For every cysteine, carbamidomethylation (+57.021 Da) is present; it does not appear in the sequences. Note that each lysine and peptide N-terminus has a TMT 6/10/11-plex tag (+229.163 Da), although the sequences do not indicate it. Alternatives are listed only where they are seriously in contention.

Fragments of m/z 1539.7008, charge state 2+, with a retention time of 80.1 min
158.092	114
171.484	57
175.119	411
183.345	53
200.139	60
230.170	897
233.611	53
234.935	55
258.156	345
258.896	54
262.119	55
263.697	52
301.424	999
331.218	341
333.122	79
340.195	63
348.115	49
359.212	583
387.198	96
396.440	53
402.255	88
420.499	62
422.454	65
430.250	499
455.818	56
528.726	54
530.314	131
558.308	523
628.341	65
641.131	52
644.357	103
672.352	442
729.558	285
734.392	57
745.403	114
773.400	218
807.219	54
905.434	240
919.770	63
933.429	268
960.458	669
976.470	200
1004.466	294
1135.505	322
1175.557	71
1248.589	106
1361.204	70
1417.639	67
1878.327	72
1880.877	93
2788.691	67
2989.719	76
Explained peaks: 175.119 is y1 +R, 359.212 is b1 +E, 430.250 is b2 +A, 558.308 is b3 +Q, 672.352 is b4 +N, 773.400 is b5 +T, 933.429 is b6 +C, 1004.466 is b7 +A, 1135.505 is b8 +M, 1248.589 is b9 +L, 158.092 is y1-NH3, 960.458 is y8-CH4SO, 1417.639 is y12-CH4SO, 331.218 is a1, 402.255 is a2, 530.314 is a3, 644.357 is a4, 745.403 is a5, 905.434 is a6, 976.470 is a7, 262.119 is internal FN, 333.122 is internal TCA, 230.170 is tag ion
Best hit: EAQNTCAMLTTFNEVDM[+15.9949]SNIQEMR
Confidence: likely, 70%
Also possible: EAQNTCAMLTTFNEVDMSNIQEM[+15.9949]R [long shot, 20%]
Source protein: Dihydrolipoyllysine-residue succinyltransferase component of 2-oxoglutarate dehydrogenase complex, mitochondrial (Dlst, Q9D2G2) | Location: 241-264 | Measured neutral mass: 3077.387 Da

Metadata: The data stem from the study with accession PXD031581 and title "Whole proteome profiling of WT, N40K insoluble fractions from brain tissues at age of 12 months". Biological source: Mus musculus. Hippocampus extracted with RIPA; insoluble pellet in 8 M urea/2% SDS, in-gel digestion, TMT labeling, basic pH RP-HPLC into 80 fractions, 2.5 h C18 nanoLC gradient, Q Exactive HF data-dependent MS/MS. Sample conditions: run type: fraction series; material: hippocampus; time: 12 months of age; extract: RIPA-insoluble fraction (8 M urea, 2% SDS); tmt mix: wild type and N40K transgenic; fraction: 36. The protease used was trypsin. MS2 spectra: HCD, acquired on Q Exactive HF.